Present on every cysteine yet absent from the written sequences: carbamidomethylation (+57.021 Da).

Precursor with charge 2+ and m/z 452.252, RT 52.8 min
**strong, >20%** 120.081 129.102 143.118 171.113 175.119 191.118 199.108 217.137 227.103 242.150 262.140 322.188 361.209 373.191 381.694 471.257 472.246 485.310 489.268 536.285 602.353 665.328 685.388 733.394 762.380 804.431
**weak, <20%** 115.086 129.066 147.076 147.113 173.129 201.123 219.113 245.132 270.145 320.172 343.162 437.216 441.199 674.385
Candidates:
1. VAMIQVDK (confidence 0.99)
Modifications: none
Share of listed intensity explained: 42%
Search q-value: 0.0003
Protein's organism: Mycobacterium tuberculosis
Precursor neutral mass: 902.489 Da
Order not shown by the fragments: none
Matched peaks: 129.102 is y1-H2O+ | 143.118 is a2+ | 147.113 is y1+ | 171.113 is b2+ | 262.140 is y2+ | 343.162 is int. QVD | 361.209 is y3+ | 373.191 is int. MIQ | 471.257 is y4-H2O+ | 472.246 is y4-NH3+ | 489.268 is y4+ | 602.353 is y5+ | 733.394 is y6+ | 804.431 is y7+
Probable second peptide in the scan: AAPEVDFR, charge 2, m/z 452.73; its peaks: 175.119 is y1+ | 322.188 is y2+ | 437.216 is y3+ | 536.285 is y4+ | 665.328 is y5+ | 762.380 is y6+

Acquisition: The specimen is from Mycobacterium tuberculosis H37Rv. Protein digestion was performed with trypsin. Instrument: Orbitrap Eclipse.